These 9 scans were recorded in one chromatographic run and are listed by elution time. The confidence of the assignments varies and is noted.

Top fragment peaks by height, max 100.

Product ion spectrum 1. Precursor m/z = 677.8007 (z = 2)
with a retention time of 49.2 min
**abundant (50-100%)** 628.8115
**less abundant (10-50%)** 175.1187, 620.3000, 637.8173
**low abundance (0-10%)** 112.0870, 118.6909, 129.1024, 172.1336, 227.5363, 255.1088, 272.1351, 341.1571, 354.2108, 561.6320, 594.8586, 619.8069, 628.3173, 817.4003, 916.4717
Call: RDS[Phospho]VQTC[Carbamidomethyl]GPVR
Probability correct: 90%
Formula: C50H88N19O21PS
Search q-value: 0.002
Protein match: Tumor necrosis factor receptor superfamily member 19 (TNFRSF19, Q9NS68)
Fragment ions:
112.0870 imm(R-NH3)
175.1187 y(1)
255.1088 b(2)-NH3
272.1351 b(2)
341.1571 b(3)-H3PO4
354.2108 y(3)-NH3
628.8115 prec-H3PO4++
817.4003 y(7)
916.4717 y(8)

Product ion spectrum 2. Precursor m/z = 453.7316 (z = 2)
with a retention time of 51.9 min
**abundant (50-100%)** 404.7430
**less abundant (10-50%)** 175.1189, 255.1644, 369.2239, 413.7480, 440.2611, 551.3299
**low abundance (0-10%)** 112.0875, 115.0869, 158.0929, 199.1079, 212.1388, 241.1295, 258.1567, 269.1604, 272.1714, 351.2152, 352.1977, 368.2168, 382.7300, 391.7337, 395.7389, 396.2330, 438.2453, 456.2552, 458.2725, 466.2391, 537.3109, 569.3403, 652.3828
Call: TRLS[Phospho]PPR
Probability correct: 98%
Formula: C35H64N13O13P
Protein match: RNA-binding protein 14 (RBM14, Q96PK6)
Fragment ions:
112.0875 imm(R-NH3)
158.0929 y(1)-NH3
175.1189 y(1)
241.1295 b(2)-NH3
258.1567 b(2)
269.1604 b(5)-H3PO4++
272.1714 y(2)
351.2152 y(3)-H2O
352.1977 y(3)-NH3
369.2239 y(3)
404.7430 prec-H3PO4++
438.2453 y(4)-H3PO4
440.2611 b(4)-H3PO4
537.3109 b(5)-H3PO4
551.3299 y(5)-H3PO4

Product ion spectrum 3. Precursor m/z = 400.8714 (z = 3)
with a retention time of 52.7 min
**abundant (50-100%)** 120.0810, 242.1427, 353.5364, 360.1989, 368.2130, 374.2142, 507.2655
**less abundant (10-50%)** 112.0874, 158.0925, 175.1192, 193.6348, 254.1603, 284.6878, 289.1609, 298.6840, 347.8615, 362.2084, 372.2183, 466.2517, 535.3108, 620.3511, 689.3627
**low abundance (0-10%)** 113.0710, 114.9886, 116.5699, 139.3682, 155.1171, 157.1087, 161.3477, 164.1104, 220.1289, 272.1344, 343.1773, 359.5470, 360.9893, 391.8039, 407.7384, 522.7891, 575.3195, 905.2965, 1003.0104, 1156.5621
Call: RRTS[Phospho]LFANR
Probability correct: 75%
Also possible: RRT[Phospho]SLFANR (25%)
The site of the modification is ambiguous.
Protein match: Arf-GAP with GTPase, ANK repeat and PH domain-containing protein 2 (AGAP2, Q99490)
Fragment ions, assuming the first:
112.0874 imm(R-NH3)
120.0810 imm(F)
157.1087 b(2)++
158.0925 y(1)-NH3
175.1192 y(1)
242.1427 b(4)-H3PO4++
272.1344 y(2)-NH3
289.1609 y(2)
298.6840 b(5)-H3PO4++
343.1773 y(3)-NH3
360.1989 y(3)
368.2130 prec-H3PO4+++
372.2183 b(6)-H3PO4++
407.7384 b(7)-H3PO4++
507.2655 y(4)
620.3511 y(5)
689.3627 y(6)-H3PO4

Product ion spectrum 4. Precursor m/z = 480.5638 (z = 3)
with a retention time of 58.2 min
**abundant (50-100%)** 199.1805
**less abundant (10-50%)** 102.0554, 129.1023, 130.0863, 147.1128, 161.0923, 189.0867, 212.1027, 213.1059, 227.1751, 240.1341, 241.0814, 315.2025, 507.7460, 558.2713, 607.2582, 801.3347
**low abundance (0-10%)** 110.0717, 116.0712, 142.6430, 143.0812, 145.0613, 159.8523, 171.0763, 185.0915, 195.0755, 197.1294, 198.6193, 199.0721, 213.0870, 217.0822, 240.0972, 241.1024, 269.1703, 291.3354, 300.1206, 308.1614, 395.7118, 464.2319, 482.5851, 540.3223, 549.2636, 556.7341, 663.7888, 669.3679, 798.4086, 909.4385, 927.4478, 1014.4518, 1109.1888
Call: LITSEEERS[Phospho]PAK
Probability correct: 99%
Formula: C57H99N16O25P
Protein match: TP53-binding protein 1 (TP53BP1, Q12888)
Fragment ions:
102.0554 imm(E)
129.1023 y(1)-H2O
130.0863 y(1)-NH3
147.1128 y(1)
161.0923 TS-CO internal
171.0763 TS-H2O internal
189.0867 TS internal
199.0721 SE-H2O internal
199.1805 a(2)
217.0822 SE internal
227.1751 b(2)
315.2025 y(3)
464.2319 y(8)-H3PO4++
507.7460 y(9)-H3PO4++
540.3223 y(5)-H3PO4
556.7341 y(9)++
558.2713 y(10)-H3PO4++
607.2582 y(10)++
669.3679 y(6)-H3PO4
798.4086 y(7)-H3PO4
927.4478 y(8)-H3PO4

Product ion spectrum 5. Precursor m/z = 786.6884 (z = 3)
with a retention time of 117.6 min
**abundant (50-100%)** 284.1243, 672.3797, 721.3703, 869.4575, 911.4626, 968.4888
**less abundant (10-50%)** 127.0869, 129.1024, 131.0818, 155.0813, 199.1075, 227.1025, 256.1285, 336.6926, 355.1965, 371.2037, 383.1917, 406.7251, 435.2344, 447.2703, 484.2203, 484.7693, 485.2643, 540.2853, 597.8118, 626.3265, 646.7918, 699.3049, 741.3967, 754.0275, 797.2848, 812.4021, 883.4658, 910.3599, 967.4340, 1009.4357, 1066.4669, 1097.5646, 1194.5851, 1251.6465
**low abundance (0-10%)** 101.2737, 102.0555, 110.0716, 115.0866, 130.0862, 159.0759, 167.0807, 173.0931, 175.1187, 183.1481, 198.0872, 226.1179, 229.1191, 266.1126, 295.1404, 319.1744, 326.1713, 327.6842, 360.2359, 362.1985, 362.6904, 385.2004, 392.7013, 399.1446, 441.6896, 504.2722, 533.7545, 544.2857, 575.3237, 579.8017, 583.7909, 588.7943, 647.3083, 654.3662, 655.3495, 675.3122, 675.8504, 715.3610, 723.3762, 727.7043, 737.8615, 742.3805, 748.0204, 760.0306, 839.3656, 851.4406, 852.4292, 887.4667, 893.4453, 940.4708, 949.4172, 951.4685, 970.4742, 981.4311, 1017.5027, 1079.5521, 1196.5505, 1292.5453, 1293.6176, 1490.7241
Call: SAAS[Phospho]REDLVGPEVGAS[Phospho]PQSGRK
Probability correct: 85%
Also possible: S[Phospho]AASREDLVGPEVGAS[Phospho]PQSGRK (15%)
The site of the modification is ambiguous.
Formula: C90H154N30O40P2
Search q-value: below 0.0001
Protein match: Ras-specific guanine nucleotide-releasing factor RalGPS2 (RALGPS2, Q86X27)
Fragment ions, assuming the first:
102.0555 imm(E)
127.0869 GP-CO internal
129.1024 y(1)-H2O
130.0862 y(1)-NH3
131.0818 a(2)
155.0813 GP internal
159.0759 b(2)
199.1075 PE-CO internal
226.1179 PQ internal
227.1025 PE internal
229.1191 DL internal
266.1126 GPE-H2O internal
284.1243 GPE internal
326.1713 PEV internal
327.6842 y(6)-H2O++
336.6926 y(6)++
360.2359 y(3)
371.2037 y(7)-H3PO4++
383.1917 VGPE internal
399.1446 b(7)++
406.7251 y(8)-H3PO4++
435.2344 y(9)-H3PO4++
447.2703 y(4)
484.2203 y(9)++
484.7693 y(10)-H3PO4++
533.7545 y(10)++
575.3237 y(5)
597.8118 y(12)-H3PO4++
626.3265 y(13)-H3PO4++
654.3662 y(6)-H2O
655.3495 y(6)-NH3
672.3797 y(6)
675.3122 y(13)++
675.8504 y(14)-H3PO4++
699.3049 b(7)-H3PO4
741.3967 y(7)-H3PO4
754.0275 prec-H3PO4+++
797.2848 b(7)
812.4021 b(8)-H3PO4
839.3656 y(7)
869.4575 y(9)-H3PO4
910.3599 b(8)
911.4626 b(9)-H3PO4
949.4172 y(9)-H2O
967.4340 y(9)
968.4888 b(10)-H3PO4
1009.4357 b(9)
1066.4669 b(10)
1097.5646 y(11)-H3PO4
1194.5851 b(12)-H3PO4
1251.6465 y(13)-H3PO4
1292.5453 b(12)

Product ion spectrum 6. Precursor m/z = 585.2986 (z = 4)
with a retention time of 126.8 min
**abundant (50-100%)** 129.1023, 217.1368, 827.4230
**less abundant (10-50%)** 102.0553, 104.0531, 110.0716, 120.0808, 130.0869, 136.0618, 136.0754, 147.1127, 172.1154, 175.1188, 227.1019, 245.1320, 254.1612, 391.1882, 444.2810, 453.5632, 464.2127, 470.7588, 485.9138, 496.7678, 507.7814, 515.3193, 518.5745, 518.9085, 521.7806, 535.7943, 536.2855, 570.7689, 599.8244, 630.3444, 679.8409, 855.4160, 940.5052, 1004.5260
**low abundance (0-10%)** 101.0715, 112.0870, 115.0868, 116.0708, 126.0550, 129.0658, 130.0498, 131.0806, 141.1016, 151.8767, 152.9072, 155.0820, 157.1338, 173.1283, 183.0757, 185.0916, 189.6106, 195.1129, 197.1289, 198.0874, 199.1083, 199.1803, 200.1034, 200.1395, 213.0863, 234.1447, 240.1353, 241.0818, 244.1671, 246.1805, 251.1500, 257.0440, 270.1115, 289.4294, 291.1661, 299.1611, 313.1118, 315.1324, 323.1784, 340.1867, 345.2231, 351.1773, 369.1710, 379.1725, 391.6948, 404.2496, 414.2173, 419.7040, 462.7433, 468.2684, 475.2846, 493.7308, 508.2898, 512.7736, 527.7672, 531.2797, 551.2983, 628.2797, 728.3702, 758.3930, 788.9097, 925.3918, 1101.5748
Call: RPS[Phospho]AAAKPSGHPPPGDFIALGSK
Probability correct: 98%
Formula: C101H161N30O32P
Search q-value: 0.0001
Protein match: Integrator complex subunit 1 (INTS1, Q8N201)
Fragment ions:
110.0716 imm(H)
112.0870 imm(R-NH3)
120.0808 imm(F)
129.1023 y(1)-H2O
130.0869 y(1)-NH3
147.1127 y(1)
234.1447 y(2)
254.1612 b(2)
291.1661 y(3)
323.1784 b(3)-H3PO4
379.1725 PSGH internal
404.2496 y(4)
464.2127 PPPGD internal
475.2846 y(5)
493.7308 b(10)-NH3++
521.7806 b(11)-H3PO4++
551.2983 y(11)++
570.7689 b(11)++
599.8244 y(12)++
788.9097 y(16)++

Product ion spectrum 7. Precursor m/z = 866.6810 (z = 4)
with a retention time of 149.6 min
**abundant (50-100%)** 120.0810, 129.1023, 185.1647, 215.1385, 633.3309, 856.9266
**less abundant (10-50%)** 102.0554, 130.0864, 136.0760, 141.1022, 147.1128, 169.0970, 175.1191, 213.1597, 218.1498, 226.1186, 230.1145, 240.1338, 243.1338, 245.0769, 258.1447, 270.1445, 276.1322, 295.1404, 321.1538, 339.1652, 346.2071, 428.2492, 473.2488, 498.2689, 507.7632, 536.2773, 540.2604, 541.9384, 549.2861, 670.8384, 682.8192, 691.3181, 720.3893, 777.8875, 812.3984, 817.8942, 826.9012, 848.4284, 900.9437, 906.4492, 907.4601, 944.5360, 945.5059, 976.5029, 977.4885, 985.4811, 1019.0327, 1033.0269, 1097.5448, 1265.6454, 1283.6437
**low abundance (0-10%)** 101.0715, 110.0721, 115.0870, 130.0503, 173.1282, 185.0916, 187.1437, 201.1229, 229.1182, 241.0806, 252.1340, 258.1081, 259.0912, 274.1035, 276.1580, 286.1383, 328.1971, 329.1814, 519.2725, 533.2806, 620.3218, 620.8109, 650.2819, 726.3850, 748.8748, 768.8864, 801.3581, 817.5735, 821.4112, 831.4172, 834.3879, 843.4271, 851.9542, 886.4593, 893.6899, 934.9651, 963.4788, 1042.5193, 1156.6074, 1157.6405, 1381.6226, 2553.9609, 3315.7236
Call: ISDGKKQEGPATQVDSAVGTLPATS[Phospho]PQSTSVQAK
Probability correct: 90%
Formula: C142H240N41O57P
Protein match: Isoform 6 of Treacle protein (TCOF1, Q13428-6)
Fragment ions:
101.0715 imm(Q)
102.0554 imm(E)
129.1023 y(1)-H2O
130.0864 y(1)-NH3
147.1128 y(1)
173.1282 a(2)
201.1229 b(2)
218.1498 y(2)
226.1186 GPA internal
252.1340 PAT-H2O internal
258.1447 y(5)-NH3++
270.1445 PAT internal
274.1035 DSA internal
328.1971 y(3)-H2O
329.1814 y(3)-NH3
346.2071 y(3)
428.2492 y(4)-NH3
473.2488 y(9)++
507.7632 y(10)-H3PO4++
670.8384 b(13)++
682.8192 y(13)-NH3++
691.3181 y(13)++
720.3893 y(7)
768.8864 b(15)-H2O++
777.8875 b(15)++
812.3984 b(16)-H2O++
817.8942 y(16)-H2O++
821.4112 b(16)++
826.9012 y(16)++
831.4172 y(8)-NH3
848.4284 b(17)-NH3++
856.9266 b(17)++
886.4593 b(8)
906.4492 b(18)++
934.9651 b(19)++
945.5059 y(9)
976.5029 b(20)-H2O++
985.4811 b(20)++
1033.0269 b(21)-H2O++
1283.6437 y(13)-H3PO4
1381.6226 y(13)

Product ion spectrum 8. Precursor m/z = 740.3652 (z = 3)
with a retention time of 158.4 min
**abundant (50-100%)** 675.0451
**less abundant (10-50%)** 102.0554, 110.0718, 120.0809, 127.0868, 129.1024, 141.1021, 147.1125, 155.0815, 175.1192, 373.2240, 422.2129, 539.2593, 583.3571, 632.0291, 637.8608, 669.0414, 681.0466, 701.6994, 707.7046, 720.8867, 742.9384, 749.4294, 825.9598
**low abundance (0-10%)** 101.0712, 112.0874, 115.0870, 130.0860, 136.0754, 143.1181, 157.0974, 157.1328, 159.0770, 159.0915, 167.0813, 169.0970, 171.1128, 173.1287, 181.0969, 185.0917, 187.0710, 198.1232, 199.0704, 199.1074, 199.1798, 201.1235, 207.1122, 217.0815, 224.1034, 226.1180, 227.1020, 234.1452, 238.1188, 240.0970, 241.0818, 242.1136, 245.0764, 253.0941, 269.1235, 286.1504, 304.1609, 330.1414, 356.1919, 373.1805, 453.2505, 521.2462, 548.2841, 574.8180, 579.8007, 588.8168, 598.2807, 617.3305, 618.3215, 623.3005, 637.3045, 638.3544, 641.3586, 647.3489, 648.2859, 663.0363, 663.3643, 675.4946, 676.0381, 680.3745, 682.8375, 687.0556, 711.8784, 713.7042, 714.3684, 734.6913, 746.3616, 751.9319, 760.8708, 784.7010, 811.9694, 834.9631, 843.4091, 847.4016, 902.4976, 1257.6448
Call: ERSPS[Phospho]PLRGNVVPS[Phospho]PLPTR
Probability correct: 95%
Also possible: ERS[Phospho]PSPLRGNVVPS[Phospho]PLPTR (5%)
The site of the modification is ambiguous.
Formula: C89H153N29O33P2
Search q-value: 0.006
Protein match: Calcium-regulated heat-stable protein 1 (CARHSP1, Q9Y2V2)
Fragment ions, assuming the first:
102.0554 a(1)
112.0874 imm(R-NH3)
175.1192 y(1)
269.1235 b(2)-NH3
286.1504 b(2)
356.1919 y(3)-NH3
373.1805 b(3)
373.2240 y(3)
453.2505 b(8)-H3PO4++
539.2593 b(5)-H3PO4
583.3571 y(5)
637.3045 b(11)++
637.8608 b(12)-H3PO4++
707.7046 prec-H3PO4+++
734.6913 prec-NH3+++
742.9384 y(14)-H3PO4++
749.4294 y(7)-H3PO4
847.4016 y(7)

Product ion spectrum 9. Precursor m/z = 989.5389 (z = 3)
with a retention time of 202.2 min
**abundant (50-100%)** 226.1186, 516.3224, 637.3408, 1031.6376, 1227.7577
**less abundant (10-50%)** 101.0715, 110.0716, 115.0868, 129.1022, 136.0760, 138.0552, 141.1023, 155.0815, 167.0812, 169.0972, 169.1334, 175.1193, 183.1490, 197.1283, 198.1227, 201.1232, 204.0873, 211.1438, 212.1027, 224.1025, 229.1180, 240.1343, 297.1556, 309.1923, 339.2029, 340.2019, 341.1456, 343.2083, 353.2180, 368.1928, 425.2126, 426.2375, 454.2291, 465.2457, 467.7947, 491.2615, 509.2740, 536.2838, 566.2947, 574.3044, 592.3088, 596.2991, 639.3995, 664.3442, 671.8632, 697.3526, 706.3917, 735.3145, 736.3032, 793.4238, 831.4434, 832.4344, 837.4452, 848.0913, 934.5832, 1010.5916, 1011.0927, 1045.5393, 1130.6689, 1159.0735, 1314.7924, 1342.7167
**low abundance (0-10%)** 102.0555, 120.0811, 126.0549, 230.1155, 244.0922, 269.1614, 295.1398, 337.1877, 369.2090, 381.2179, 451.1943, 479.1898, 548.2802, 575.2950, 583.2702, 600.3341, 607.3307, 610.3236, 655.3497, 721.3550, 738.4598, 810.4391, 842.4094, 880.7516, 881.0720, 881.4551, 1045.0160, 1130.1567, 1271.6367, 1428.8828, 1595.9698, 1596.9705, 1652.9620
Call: TS[Phospho]PLQTPAAPGAAAGPALSPVPPVVHLTLR
Probability correct: 80%
Also possible: T[Phospho]SPLQTPAAPGAAAGPALSPVPPVVHLTLR (5%)
The site of the modification is ambiguous.
Protein match: Apoptosis regulator Bcl-2 (BCL2, P10415)
Fragment ions, assuming the first:
101.0715 imm(Q)
110.0716 imm(H)
175.1193 y(1)
226.1186 APG internal
240.1343 PAA internal
297.1556 AAPG internal
337.1877 PAAP internal
339.2029 PLQ internal
368.1928 PGAAA internal
381.2179 b(4)-H3PO4
425.2126 PGAAAG internal
451.1943 a(4)
465.2457 PAAPGA internal
467.7947 y(8)++
479.1898 b(4)
509.2740 b(5)-H3PO4
516.3224 y(9)++
610.3236 b(6)-H3PO4
639.3995 y(5)
738.4598 y(6)
934.5832 y(8)
1010.5916 y(21)++
1011.0927 y(21)++ iso1
1031.6376 y(9)
1130.1567 y(24)++
1227.7577 y(11)
1314.7924 y(12)
1595.9698 y(15)
1596.9705 y(15) iso1

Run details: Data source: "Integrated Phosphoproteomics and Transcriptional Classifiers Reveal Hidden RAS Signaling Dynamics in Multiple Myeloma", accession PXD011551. Sample from Homo sapiens. Phosphoproteomics of human multiple myeloma cell lines to study RAS-related signaling. Here two lines, MM.1S and AMO-1, are profiled in three biological replicates each, label-free. Conditions of this sample: health: multiple myeloma; strain: AMO-1; extract: phosphopeptide enrichment (Fe3+-IMAC). Cleaved with trypsin. Fragment spectra were generated by HCD and measured on Q Exactive Plus.